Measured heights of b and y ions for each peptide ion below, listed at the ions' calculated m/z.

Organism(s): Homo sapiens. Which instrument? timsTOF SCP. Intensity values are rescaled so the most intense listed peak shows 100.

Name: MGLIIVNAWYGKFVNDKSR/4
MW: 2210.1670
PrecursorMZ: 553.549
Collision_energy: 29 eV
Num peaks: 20
262.1510 51 y_2+
302.1533 62 b_3+
359.6957 61 y_6++
390.2459 80 y_3+
415.2374 55 b_4+
505.2729 38 y_4+
525.7881 65 y_9++
607.3198 9 y_10++
619.3158 52 y_5+
627.3898 38 b_6+
700.3595 100 y_11++
718.3842 48 y_6+
735.8781 74 y_12++
741.4327 58 b_7+
792.8995 86 y_13++
865.4526 21 y_7+
898.9758 53 y_15++
993.5476 35 y_8+
1050.5691 23 y_9+
1213.6324 53 y_10+

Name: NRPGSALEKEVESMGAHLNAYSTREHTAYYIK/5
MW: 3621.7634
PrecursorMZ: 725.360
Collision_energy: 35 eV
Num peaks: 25
271.1513 41 b_2+
413.2143 37 b_8++
423.2602 15 y_3+
448.2372 45 y_7++
512.2576 26 b_5+
541.7831 84 b_10++
583.2947 33 b_6+
586.3235 25 y_4+
591.3173 43 b_11++
655.8386 49 b_12++
657.3607 46 y_5+
696.3787 80 b_7+
699.3546 63 b_13++
758.4083 13 y_6+
764.8748 54 b_14++
766.3806 55 y_12++
801.8992 13 y_13++
825.4213 100 b_8+
828.9041 51 b_16++
858.9207 17 y_14++
915.4626 31 y_15++
953.5163 35 b_9+
953.9756 43 b_18++
1048.0214 12 y_18++
1082.5588 53 b_10+

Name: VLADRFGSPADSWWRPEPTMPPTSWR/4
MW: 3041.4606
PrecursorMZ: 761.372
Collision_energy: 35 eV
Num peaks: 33
213.1598 12 b_2+
284.1969 9 b_3+
323.6690 58 y_5++
372.1954 84 y_6++
448.2303 23 y_3+
488.2395 16 y_8++
536.7659 24 y_9++
549.2780 35 y_4+
555.3250 13 b_5+
565.2855 21 b_11++
608.8015 4 b_12++
646.3307 77 y_5+
649.8135 37 y_11++
702.3933 35 b_6+
727.8641 32 y_12++
743.3835 100 y_6+
759.4148 35 b_7+
820.9037 21 y_13++
846.4468 28 b_8+
872.9313 24 b_15++
874.4240 10 y_7+
913.9434 9 y_14++
957.4594 41 y_15++
975.4717 23 y_8+
985.9790 13 b_17++
1014.5367 10 b_10+
1014.9729 20 y_16++
1050.4915 18 y_17++
1072.5244 22 y_9+
1085.0293 40 b_19++
1129.5636 15 b_11+
1150.5494 29 b_20++
1216.5957 22 b_12+

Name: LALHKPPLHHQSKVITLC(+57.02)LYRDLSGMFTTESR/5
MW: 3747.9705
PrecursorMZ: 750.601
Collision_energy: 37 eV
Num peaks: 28
262.1510 13 y_2+
370.6823 61 y_6++
379.2396 49 b_7++
391.1936 99 y_3+
435.2714 30 b_4+
436.2025 7 y_7++
492.2412 36 y_4+
504.3111 25 b_9++
563.3664 37 b_5+
564.7713 13 y_10++
572.8405 37 b_10++
593.2889 92 y_5+
636.8698 34 b_11++
680.3859 39 b_12++
700.3354 45 y_12++
740.3574 100 y_6+
781.8670 25 y_13++
793.9675 39 b_14++
838.4091 28 y_14++
871.3978 6 y_7+
918.4244 22 y_15++
928.4193 28 y_8+
974.9664 8 y_16++
1007.6149 7 b_9+
1015.4513 35 y_9+
1025.4902 35 y_17++
1128.5354 7 y_10+
1144.6738 26 b_10+

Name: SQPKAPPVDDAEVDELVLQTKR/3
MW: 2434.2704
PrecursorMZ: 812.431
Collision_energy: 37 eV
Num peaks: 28
266.6637 81 y_4++
372.7400 42 y_6++
404.2616 66 y_3+
429.2820 52 y_7++
441.2456 50 b_4+
460.7455 41 b_9++
512.2827 34 b_5+
518.2589 73 b_10++
532.3202 54 y_4+
551.3168 75 y_9++
553.7775 62 b_11++
600.8510 89 y_10++
609.3355 79 b_6+
618.2988 97 b_12++
645.4042 74 y_5+
667.8329 29 b_13++
706.3882 39 b_7+
725.3464 19 b_14++
744.4727 43 y_6+
758.4043 71 y_13++
789.8677 40 b_15++
805.4567 43 b_8+
815.9178 100 y_14++
857.5567 67 y_7+
920.4836 50 b_9+
962.5048 76 y_17++
986.5993 21 y_8+
998.0233 65 y_18++